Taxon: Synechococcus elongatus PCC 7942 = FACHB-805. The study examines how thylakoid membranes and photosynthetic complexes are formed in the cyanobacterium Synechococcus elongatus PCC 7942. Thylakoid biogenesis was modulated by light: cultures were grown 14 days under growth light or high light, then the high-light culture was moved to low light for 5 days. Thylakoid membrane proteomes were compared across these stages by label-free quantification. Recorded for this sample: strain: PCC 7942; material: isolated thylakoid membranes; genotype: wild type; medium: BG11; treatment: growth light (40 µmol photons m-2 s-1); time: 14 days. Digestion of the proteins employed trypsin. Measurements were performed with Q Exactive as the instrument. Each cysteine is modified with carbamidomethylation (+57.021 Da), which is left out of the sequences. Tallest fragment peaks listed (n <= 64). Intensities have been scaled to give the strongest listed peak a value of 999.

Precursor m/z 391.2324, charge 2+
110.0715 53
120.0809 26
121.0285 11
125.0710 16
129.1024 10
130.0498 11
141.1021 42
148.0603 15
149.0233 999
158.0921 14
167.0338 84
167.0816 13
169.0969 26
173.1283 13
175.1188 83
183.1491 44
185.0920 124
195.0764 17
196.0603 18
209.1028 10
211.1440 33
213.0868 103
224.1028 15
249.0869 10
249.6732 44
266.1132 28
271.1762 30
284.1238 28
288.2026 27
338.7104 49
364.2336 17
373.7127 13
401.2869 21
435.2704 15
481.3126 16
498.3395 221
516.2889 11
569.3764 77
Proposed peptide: DPAPILR
Reliability: firm
Chemical formula: C35H60N10O10
Monoisotopic mass: 780.4494 Da
Backbone bonds with an ion: 5 of 6
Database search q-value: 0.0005
Source protein: Plastoquinone biosynthesis coenzyme/ Coq4 family protein (Synpcc7942_0304, Q31RI3)
Taxon: Synechococcus elongatus
Neutral mass: 780.450 Da
Residues whose order the peaks leave open: D1-P2
Matched peaks: y1-NH3 = 158.0921, y1 = 175.1188, a2 = 185.0920, b2-H2O = 195.0764, b2 = 213.0868, y4 2+ = 249.6732, b3-H2O = 266.1132, y2-NH3 = 271.1762, b3 = 284.1238, y2 = 288.2026, y3 = 401.2869, y4-NH3 = 481.3126, y4 = 498.3395, y5 = 569.3764